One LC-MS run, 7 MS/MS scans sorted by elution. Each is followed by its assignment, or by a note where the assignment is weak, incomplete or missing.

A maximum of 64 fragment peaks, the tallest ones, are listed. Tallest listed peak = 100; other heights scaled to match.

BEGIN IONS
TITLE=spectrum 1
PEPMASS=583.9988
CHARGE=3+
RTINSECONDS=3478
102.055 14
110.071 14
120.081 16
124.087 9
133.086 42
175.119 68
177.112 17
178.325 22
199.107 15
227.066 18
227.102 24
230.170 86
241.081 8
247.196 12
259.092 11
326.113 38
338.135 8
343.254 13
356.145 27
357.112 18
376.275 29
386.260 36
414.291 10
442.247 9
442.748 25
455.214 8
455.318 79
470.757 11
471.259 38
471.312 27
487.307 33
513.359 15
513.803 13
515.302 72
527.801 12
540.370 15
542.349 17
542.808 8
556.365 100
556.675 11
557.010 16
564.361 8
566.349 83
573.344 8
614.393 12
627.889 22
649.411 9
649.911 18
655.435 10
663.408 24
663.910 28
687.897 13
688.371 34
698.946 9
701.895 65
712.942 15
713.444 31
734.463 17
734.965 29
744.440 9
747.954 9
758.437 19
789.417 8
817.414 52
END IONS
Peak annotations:
| m/z | ion |
|---|---|
| 175.119 | y1 +R |
| 326.113 | y2 +C[Trioxidation] |
| 343.254 | b1 +[TMT6plex]-L |
| 414.291 | b2 +A |
| 542.349 | b3 +Q |
| 655.435 | b4 +L |
| 627.889 | b9^2+ |
| 663.408 | b10^2+ +A |
| 712.942 | b11^2+ +V |
| 230.170 | cleaved tag |
| 663.910 | b10^2+ isotope |
Proposed peptide: [TMT6plex]-LAQLITRTQAVC[Trioxidation]R
Confidence in the match: very low
Lower-ranked matches: [TMT6plex]-LAQIITRTQAVC[Trioxidation]R (very low)

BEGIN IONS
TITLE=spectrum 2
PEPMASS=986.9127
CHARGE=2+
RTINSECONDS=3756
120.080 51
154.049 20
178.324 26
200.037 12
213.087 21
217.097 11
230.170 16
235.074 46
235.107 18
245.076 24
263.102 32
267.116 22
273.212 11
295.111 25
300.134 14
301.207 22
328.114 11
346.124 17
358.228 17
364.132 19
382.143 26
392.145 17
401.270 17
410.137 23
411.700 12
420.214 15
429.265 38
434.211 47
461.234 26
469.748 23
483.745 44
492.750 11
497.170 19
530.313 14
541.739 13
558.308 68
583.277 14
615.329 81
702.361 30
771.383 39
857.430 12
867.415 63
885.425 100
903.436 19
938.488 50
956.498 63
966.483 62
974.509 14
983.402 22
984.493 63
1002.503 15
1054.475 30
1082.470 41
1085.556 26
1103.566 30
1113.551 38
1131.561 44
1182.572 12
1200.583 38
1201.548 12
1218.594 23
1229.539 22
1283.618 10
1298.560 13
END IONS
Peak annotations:
| m/z | ion |
|---|---|
| 301.207 | b1 +[TMT6plex]-A |
| 358.228 | b2 +G |
| 429.265 | b3 +A |
| 558.308 | b4 +E |
| 615.329 | b5 +G |
| 702.361 | b6 +S |
| 983.402 | b8 +S[Phospho]N |
| 1082.470 | b9 +V |
| 1229.539 | b10 +F |
| 346.124 | y3-NH3 |
| 771.383 | b7-H3PO4 |
| 885.425 | b8-H3PO4 |
| 984.493 | b9-H3PO4 |
| 1131.561 | b10-H3PO4 |
| 1218.594 | b11-H3PO4 |
| 1298.560 | b11-H2O |
| 273.212 | a1 |
| 401.270 | a3 |
| 530.313 | a4 |
| 1054.475 | a9 |
| 1201.548 | a10 |
| 364.132 | FSM[Oxidation]-H2O internal |
| 382.143 | FSM[Oxidation] internal |
| 410.137 | M[Oxidation]FD internal |
| 497.170 | SM[Oxidation]FD internal |
| 120.080 | Imm-F |
| 230.170 | cleaved tag |
Proposed peptide: [TMT6plex]-AGAEGSS[Phospho]NVFSM[Oxidation]FDQT
Confidence in the match: high
Lower-ranked matches: none
Elemental formula: C77[13C]4H123N19[15N]O33PS
Explained intensity: 48%
Cleavages seen: 9 of 15
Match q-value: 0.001
Cleavage: one end was not made by the enzyme

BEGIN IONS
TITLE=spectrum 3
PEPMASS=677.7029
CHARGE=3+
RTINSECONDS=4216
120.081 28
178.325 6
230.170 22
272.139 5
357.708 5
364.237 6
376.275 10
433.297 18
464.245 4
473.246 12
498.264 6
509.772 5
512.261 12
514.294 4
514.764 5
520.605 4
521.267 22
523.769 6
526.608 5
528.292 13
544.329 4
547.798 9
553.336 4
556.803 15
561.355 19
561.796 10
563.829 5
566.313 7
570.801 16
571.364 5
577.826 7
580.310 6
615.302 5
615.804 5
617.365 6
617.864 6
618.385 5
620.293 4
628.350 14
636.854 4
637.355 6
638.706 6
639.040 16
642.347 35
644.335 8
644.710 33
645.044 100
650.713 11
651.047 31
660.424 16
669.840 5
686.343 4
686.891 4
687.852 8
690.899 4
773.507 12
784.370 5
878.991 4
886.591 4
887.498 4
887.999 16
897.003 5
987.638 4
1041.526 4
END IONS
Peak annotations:
| m/z | ion |
|---|---|
| 376.275 | y1 +K[TMT6plex] |
| 433.297 | y2 +G |
| 561.355 | y3 +Q |
| 660.424 | y4 +V |
| 773.507 | y5 +L |
| 886.591 | y6 +I |
| 987.638 | y7 +T |
| 577.826 | y8^2+ +S[Phospho] |
| 571.364 | b3 +[TMT6plex]-ILD |
| 364.237 | b4^2+ +R |
| 544.329 | y3-NH3 |
| 473.246 | b6-H3PO4^2+ |
| 523.769 | b7-H3PO4^2+ |
| 580.310 | b8-H3PO4^2+ |
| 620.293 | b8-H2O^2+ |
| 636.854 | b9-H3PO4^2+ |
| 644.710 | p-H3PO4^3+ |
| 230.170 | cleaved tag |
| 637.355 | b9-H3PO4^2+ isotope |
| 645.044 | p-H3PO4^3+ isotope |
Proposed peptide: [TMT6plex]-ILDRC[Methylthio]S[Phospho]TILVQGK[TMT6plex] with an M+1 precursor
Confidence in the match: very high
Lower-ranked matches: none
Elemental formula: C79[13C]8H155N20[15N]2O26PS2
Explained intensity: 43%
Cleavages seen: 10 of 12
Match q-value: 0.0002

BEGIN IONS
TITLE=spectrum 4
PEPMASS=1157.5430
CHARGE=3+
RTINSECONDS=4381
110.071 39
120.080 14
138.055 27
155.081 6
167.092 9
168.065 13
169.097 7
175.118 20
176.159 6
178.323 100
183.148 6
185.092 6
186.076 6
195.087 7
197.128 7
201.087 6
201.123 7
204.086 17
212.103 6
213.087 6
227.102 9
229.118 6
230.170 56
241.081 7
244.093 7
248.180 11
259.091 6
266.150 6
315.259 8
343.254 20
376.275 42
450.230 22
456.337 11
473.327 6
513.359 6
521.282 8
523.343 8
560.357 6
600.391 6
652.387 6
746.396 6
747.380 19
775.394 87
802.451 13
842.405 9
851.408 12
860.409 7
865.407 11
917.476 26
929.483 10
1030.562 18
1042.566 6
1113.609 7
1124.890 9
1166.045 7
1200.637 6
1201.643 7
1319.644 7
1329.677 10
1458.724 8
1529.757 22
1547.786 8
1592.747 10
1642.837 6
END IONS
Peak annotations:
| m/z | ion |
|---|---|
| 175.118 | y1 +R |
| 521.282 | y4 +QAF |
| 747.380 | y6 +PQ[Deamidated] |
| 343.254 | b1 +[TMT6plex]-L |
| 456.337 | b2 +L |
| 513.359 | b3 +G |
| 600.391 | b4 +S |
| 802.451 | b6 +SD |
| 917.476 | b7 +D |
| 1030.562 | b8 +L |
| 1319.644 | b11 +SSD |
| 1592.747 | b14 +SEG |
| 865.407 | b15^2+ +H |
| 929.483 | y8-H2O |
| 1042.566 | y9-H2O |
| 1113.609 | y10-H2O |
| 1200.637 | y11-H3PO4 |
| 1329.677 | y12-H3PO4 |
| 1458.724 | y13-H3PO4 |
| 1529.757 | y14-H3PO4 |
| 1642.837 | y15-H3PO4 |
| 315.259 | a1 |
| 110.071 | Imm-H |
| 120.080 | Imm-F |
| 230.170 | cleaved tag |
| 1201.643 | y11-H3PO4 isotope |
Proposed peptide: [TMT6plex]-LLGSSDDLSSDSEGHIAEES[Phospho]ALLSPQ[Deamidated]QAFR with an M+1 precursor
Confidence in the match: high
Lower-ranked matches: none
Elemental formula: C141[13C]4H231N37[15N]O58P
Explained intensity: 41%
Cleavages seen: 13 of 29

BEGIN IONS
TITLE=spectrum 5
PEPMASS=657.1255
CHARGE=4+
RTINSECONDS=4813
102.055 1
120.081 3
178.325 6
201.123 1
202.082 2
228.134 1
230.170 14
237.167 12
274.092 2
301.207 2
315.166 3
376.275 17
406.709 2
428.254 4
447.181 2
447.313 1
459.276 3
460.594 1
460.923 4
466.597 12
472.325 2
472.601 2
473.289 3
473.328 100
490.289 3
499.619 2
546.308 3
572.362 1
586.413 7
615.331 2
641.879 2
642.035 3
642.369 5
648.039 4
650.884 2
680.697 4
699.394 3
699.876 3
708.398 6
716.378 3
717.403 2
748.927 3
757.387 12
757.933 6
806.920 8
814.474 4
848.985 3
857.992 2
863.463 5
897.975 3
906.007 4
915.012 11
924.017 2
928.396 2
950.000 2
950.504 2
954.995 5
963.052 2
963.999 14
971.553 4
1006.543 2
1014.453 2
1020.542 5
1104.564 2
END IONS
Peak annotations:
| m/z | ion |
|---|---|
| 376.275 | y1 +K[TMT6plex] |
| 473.328 | y2 +P |
| 237.167 | y2^2+ |
| 586.413 | y3 +I |
| 301.207 | b1 +[TMT6plex]-A |
| 459.276 | b3 +SA |
| 546.308 | b4 +S |
| 928.396 | b7 +S[Phospho]TN |
| 699.876 | b9^2+ +LK[TMT6plex] |
| 757.387 | b10^2+ +D |
| 806.920 | b11^2+ +V |
| 863.463 | b12^2+ +L |
| 963.999 | b14^2+ +SN |
| 1020.542 | b15^2+ +L |
| 615.331 | b5-H3PO4 |
| 716.378 | b6-H3PO4 |
| 650.884 | b9-H3PO4^2+ |
| 708.398 | b10-H3PO4^2+ |
| 757.933 | b11-H3PO4^2+ |
| 814.474 | b12-H3PO4^2+ |
| 857.992 | b13-H3PO4^2+ |
| 897.975 | b13-H2O^2+ |
| 915.012 | b14-H3PO4^2+ |
| 954.995 | b14-H2O^2+ |
| 971.553 | b15-H3PO4^2+ |
| 201.123 | LS internal |
| 202.082 | SN internal |
| 228.134 | NL internal |
| 315.166 | LSN internal |
| 428.254 | LSNL internal |
| 473.289 | K[TMT6plex]D internal |
| 572.362 | K[TMT6plex]DV internal |
| 230.170 | cleaved tag |
Proposed peptide: [TMT6plex]-ASASS[Phospho]TNLK[TMT6plex]DVLSNLIPK[TMT6plex]
Confidence in the match: moderate
Lower-ranked matches: [TMT6plex]-ASASST[Phospho]NLK[TMT6plex]DVLSNLIPK[TMT6plex] (very low)

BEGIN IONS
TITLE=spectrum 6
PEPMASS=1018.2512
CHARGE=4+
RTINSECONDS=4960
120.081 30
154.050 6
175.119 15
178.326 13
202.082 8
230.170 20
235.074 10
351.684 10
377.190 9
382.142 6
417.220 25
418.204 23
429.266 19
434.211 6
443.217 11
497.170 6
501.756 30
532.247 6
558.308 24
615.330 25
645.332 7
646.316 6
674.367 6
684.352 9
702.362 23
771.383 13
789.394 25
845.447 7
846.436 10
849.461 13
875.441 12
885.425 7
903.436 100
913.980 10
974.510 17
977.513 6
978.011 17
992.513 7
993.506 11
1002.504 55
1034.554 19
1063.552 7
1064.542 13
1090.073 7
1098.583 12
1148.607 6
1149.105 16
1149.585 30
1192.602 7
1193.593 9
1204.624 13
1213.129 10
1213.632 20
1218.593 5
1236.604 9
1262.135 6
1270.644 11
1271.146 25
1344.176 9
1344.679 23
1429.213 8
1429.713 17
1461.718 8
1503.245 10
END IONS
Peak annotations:
| m/z | ion |
|---|---|
| 175.119 | y1 +R |
| 417.220 | y3 +QN |
| 532.247 | y4 +D |
| 645.332 | y5 +I |
| 845.447 | y7 +TV |
| 992.513 | y8 +F |
| 1063.552 | y9 +A |
| 1192.602 | y10 +E |
| 978.011 | y14^2+ |
| 1034.554 | y15^2+ +I |
| 1098.583 | y16^2+ +Q |
| 1149.105 | y17^2+ +T |
| 1213.129 | y18^2+ +Q |
| 1270.644 | y19^2+ +D |
| 1344.176 | y20^2+ +F |
| 429.266 | b3 +[TMT6plex]-AGA |
| 558.308 | b4 +E |
| 615.330 | b5 +G |
| 702.362 | b6 +S |
| 789.394 | b7 +S |
| 903.436 | b8 +N |
| 1002.504 | b9 +V |
| 1236.604 | b11 +FS |
| 974.510 | y8-H2O |
| 1090.073 | y16-NH3^2+ |
| 1204.624 | y18-NH3^2+ |
| 1262.135 | y19-NH3^2+ |
| 684.352 | b6-H2O |
| 771.383 | b7-H2O |
| 885.425 | b8-H2O |
| 1218.593 | b11-H2O |
| 674.367 | a6 |
| 875.441 | a8 |
| 202.082 | SN internal |
| 235.074 | SM[Oxidation] internal |
| 382.142 | FSM[Oxidation] internal |
| 497.170 | SM[Oxidation]FD internal |
| 120.081 | Imm-F |
| 230.170 | cleaved tag |
| 1213.632 | y18^2+ isotope |
| 1271.146 | y19^2+ isotope |
| 1344.679 | y20^2+ isotope |
Proposed peptide: [TMT6plex]-AGAEGSSNVFSM[Oxidation]FDQTQIQ[Deamidated]EFK[TMT6plex]EAFTVIDQNR
Confidence in the match: very low
Lower-ranked matches: [TMT6plex]-AGAEGSSNVFSM[Oxidation]FDQTQIQEFK[TMT6plex]EAFTVIDQN[Deamidated]R (very low); [TMT6plex]-AGAEGSSNVFSM[Oxidation]FDQTQ[Deamidated]IQEFK[TMT6plex]EAFTVIDQNR (very low); [TMT6plex]-AGAEGSSNVFSM[Oxidation]FDQTQIQEFK[TMT6plex]EAFTVIDQ[Deamidated]NR (very low)

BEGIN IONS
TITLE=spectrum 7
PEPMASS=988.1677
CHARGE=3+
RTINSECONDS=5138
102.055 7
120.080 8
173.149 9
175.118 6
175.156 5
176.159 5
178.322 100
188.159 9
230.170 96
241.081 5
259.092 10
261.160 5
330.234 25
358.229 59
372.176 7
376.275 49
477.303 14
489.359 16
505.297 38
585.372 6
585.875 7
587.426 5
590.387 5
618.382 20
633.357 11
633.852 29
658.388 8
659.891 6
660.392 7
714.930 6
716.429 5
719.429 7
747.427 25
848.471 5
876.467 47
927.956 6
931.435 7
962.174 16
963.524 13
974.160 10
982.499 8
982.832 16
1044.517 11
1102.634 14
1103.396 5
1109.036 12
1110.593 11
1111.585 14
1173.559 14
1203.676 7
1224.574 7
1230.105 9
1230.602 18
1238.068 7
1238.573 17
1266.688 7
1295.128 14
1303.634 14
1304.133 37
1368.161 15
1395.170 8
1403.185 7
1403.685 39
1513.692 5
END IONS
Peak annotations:
| m/z | ion |
|---|---|
| 376.275 | y1 +K[TMT6plex] |
| 489.359 | y2 +I |
| 963.524 | y6 |
| 1110.593 | y7 +F |
| 1266.688 | y8 +R |
| 633.852 | y8^2+ |
| 358.229 | b1 +[TMT6plex]-Q |
| 505.297 | b2 +F |
| 618.382 | b3 +L |
| 747.427 | b4 +E |
| 876.467 | b5 +E |
| 1102.634 | b7 +LL |
| 1203.676 | b8 +T |
| 1513.692 | y10-NH3 |
| 330.234 | a1 |
| 477.303 | a2 |
| 590.387 | a3 |
| 719.429 | a4 |
| 848.471 | a5 |
| 982.499 | p-NH3^3+ |
| 372.176 | LEE internal |
| 102.055 | Imm-E |
| 120.080 | Imm-F |
| 230.170 | cleaved tag |
| 982.832 | p-NH3^3+ isotope |
Proposed peptide: [TMT6plex]-QFLEELLTTQC[Methylthio]DRFSQ[Deamidated]EEIK[TMT6plex]
Confidence in the match: high
Lower-ranked matches: none
Elemental formula: C124[13C]8H210N28[15N]2O42S2
Explained intensity: 52%
Cleavages seen: 12 of 19

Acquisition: The sample was sourced from Mus musculus. The sample: strain: C57BL/6J; material: quadriceps muscle; extract: TiO2 phosphopeptide enrichment (acetyl-lysine flow-through); sex: female; mixed groups: young, aged, aged + Corylin, pooled reference. Protein cleavage by trypsin. Run on Orbitrap Fusion Lumos.